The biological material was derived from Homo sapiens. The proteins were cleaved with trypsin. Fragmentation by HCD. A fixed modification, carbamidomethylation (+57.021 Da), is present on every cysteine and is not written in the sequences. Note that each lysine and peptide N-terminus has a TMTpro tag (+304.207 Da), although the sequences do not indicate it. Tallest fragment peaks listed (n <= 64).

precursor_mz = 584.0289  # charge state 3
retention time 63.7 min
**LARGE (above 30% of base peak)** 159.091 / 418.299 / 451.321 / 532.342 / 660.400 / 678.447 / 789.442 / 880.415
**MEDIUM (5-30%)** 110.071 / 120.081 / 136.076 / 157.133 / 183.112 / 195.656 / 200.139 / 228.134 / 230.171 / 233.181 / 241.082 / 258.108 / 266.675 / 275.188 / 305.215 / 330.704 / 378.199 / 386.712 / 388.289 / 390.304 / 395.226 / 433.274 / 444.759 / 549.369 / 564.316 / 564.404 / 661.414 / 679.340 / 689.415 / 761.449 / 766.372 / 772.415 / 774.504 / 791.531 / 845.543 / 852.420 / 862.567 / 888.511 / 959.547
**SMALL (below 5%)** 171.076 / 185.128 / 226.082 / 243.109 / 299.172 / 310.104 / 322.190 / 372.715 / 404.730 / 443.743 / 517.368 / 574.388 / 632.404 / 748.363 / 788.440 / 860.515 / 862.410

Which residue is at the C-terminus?
Lysine, i.e. K.

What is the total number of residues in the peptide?
A total of 10 residues.

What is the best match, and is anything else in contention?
{"LNQEVALNLK": "very strong, 99%"}

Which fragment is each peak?
y1 (451.321), y2 (564.404), y3 (678.447), y4 (791.531), y5 (862.567), b1 (418.299), b2 (532.342), b3 (660.400), b4 (789.442), b5 (888.511), b6 (959.547), y3-NH3 (661.414), y4-NH3 (774.504), y5-NH3 (845.543), b4-NH3 (772.415), a1 (390.304), a3 (632.404), a4 (761.449), a5 (860.515), internal-AL-CO (157.133), internal-AL (185.128), internal-LN-CO (200.139), internal-LN (228.134), internal-NQ (243.109), internal-QE (258.108), internal-ALN (299.172), tag ion (305.215)

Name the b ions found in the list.
b1, b2, b3, b4, b5 and b6.

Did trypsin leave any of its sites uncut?
Zero missed sites.

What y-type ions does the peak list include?
y1, y2, y3, y4 and y5.